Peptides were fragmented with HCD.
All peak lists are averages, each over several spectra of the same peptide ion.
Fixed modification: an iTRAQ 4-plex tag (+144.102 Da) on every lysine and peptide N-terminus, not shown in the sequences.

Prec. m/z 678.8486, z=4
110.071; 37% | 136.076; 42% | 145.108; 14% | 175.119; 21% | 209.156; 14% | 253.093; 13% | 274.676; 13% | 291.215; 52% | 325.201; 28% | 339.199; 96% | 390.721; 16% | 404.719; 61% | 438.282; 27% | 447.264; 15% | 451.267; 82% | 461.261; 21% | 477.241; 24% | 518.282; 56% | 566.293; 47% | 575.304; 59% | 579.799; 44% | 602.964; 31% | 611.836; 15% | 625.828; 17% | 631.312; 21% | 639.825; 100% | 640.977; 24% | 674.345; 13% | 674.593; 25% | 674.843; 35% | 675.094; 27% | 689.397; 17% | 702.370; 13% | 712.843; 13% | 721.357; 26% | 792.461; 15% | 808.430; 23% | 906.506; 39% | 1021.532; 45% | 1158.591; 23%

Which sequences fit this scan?
KMEMLNNEYLHDNILDYIR, 0.99

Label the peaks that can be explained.
imm H = 110.071, imm Y = 136.076, whole tag = 145.108, y1 = 175.119, b1^2 = 209.156, internal HD = 253.093, b2^2 = 274.676, b3^2 = 339.199, b4^2 = 404.719, y3 = 451.267, b5^2 = 461.261, b6^2 = 518.282, y4 = 566.293, b7^2 = 575.304, y9^2 = 579.799, b12^3 = 602.964, b8-NH3^2 = 631.312, b8^2 = 639.825, b13^3 = 640.977, p-H2O^4 = 674.345, p-NH3^4 = 674.593, p-NH3^4 13C = 674.843, p-NH3^4 13C2 = 675.094, b9-NH3^2 = 712.843, b9^2 = 721.357, y6 = 792.461, b4 = 808.430, y7 = 906.506, y8 = 1021.532, y9 = 1158.591

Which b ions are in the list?
b1, b2, b3, b4, b5, b6, b7, b8, b9, b12 and b13.

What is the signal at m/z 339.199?
The peak at m/z 339.199 comes from b3^2, that is, the first 3 residues (KME), charge 2+.